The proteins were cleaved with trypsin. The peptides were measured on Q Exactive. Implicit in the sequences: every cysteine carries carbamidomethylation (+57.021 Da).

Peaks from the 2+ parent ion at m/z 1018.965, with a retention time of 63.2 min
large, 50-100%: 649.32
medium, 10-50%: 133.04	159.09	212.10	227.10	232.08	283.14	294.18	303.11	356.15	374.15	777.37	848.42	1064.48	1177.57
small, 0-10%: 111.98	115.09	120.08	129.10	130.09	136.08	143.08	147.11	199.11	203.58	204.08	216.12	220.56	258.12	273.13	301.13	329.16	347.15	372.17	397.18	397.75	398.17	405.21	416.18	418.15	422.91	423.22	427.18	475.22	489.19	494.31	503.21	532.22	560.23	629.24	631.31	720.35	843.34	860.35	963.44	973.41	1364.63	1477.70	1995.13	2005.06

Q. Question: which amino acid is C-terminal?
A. Lysine (K)

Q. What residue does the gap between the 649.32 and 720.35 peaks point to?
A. That is a gap of 71.03, so it matches alanine (A) (residue mass 71.04).

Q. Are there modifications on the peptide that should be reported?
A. Modifications to report: none.

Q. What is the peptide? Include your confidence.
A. {"AACAWNWITDAGAPEEFK": "99%"}

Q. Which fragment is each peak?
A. 115.09 is a2, 120.08 is imm F, 129.10 is y1-H2O, 130.09 is y1-NH3, 133.04 is imm C(cam), 143.08 is b2, 147.11 is y1, 159.09 is imm W, 199.11 is int(PE-CO), 204.08 is int(AC-CO), 227.10 is int(PE), 232.08 is int(AC), 258.12 is int(AW), 273.13 is int(WN-CO), 294.18 is y2, 301.13 is int(WN), 303.11 is b3, 356.15 is int(PEE), 372.17 is int(AWN), 374.15 is b4, 405.21 is y3-H2O, 418.15 is int(CAW), 423.22 is y3, 427.18 is int(APEE), 489.19 is int(ACAW), 503.21 is int(PEEF), 560.23 is b5, 631.31 is y5-H2O, 649.32 is y5, 720.35 is y6, 777.37 is y7, 848.42 is y8, 860.35 is b7, 963.44 is y9, 1064.48 is y10, 1177.57 is y11, 1477.70 is y13

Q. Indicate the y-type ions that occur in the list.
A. y1, y2, y3, y5, y6, y7, y8, y9, y10, y11 and y13.